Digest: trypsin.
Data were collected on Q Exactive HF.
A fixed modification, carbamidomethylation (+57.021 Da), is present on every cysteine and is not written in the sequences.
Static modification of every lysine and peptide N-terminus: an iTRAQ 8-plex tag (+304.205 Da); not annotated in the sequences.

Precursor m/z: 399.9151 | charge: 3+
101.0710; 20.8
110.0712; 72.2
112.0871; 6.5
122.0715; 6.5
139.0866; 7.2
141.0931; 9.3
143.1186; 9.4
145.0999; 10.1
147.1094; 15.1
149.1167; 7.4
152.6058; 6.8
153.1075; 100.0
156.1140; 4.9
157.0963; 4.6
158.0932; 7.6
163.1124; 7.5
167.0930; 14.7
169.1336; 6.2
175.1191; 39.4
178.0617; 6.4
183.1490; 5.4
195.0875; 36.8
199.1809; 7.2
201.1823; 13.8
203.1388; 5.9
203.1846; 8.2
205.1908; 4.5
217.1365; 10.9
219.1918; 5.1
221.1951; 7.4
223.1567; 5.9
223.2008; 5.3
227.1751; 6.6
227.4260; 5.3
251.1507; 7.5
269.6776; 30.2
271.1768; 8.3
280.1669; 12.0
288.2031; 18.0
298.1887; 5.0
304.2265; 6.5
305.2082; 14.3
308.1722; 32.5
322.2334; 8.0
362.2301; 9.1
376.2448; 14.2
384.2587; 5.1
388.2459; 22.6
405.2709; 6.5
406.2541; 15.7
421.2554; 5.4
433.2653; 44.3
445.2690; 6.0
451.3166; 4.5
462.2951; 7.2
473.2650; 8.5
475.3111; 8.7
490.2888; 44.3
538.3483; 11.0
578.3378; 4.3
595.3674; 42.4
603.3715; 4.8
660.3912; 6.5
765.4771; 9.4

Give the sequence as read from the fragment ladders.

Taking the precursor at m/z 399.9151 with its charge of 3+, we get a neutral mass of 1196.723 Da.

Beginning at water plus a proton (19.018), read the y ions from the C-terminus:
y1 175.1191: +156.1013 = R
y2 288.2031: +113.0840 = L/I
y4 538.3483: +250.1452 = maybe H + L/I; order not shown
y5 595.3674: +57.0191 = G
y7 765.4771: +170.1097 = maybe A + V, or G + L/I; order not shown
The whole peptide (MH+) lies 432.25 above the last y ion, matching Q with the terminal +304.21

b series, read from the N-terminus, starting from a proton (1.007):
b1 433.2653: +432.2580 = Q with the terminal +304.21
b2 490.2888: +57.0235 = G
b3 603.3715: +113.0827 = L/I
b4 660.3912: +57.0197 = G

Reading, N- to C-terminus: QGLG<gap 250.1452>LR (unresolved stretches are given as masses). L stands for leucine or isoleucine, which have the same mass.

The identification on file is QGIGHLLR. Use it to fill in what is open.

250.1452 = HL (calculated 250.143)
Peptide mass: 1196.730 Da (calculated).

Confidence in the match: 99%
Peak labels: 110.0712 -> immonium H; 490.2888 -> b2; 433.2653 -> b1; 595.3674 -> y5; 175.1191 -> y1; 195.0875 -> int. GH; 308.1722 -> int. IGH; 269.6776 -> y4(2+); 101.0710 -> immonium Q; 288.2031 -> y2; 167.0930 -> int. GH-CO; 538.3483 -> y4; 765.4771 -> y7; 473.2650 -> b2-NH3; 271.1768 -> y2-NH3; 158.0932 -> y1-NH3; 251.1507 -> int. HL; 462.2951 -> a2; 199.1809 -> int. LL-CO; 227.1751 -> int. LL; 660.3912 -> b4; 405.2709 -> a1; 112.0871 -> immonium R-NH3; 223.1567 -> int. HL-CO; 421.2554 -> int. IGHL; 384.2587 -> y3-NH3; 298.1887 -> y5(2+); 603.3715 -> b3; 578.3378 -> y5-NH3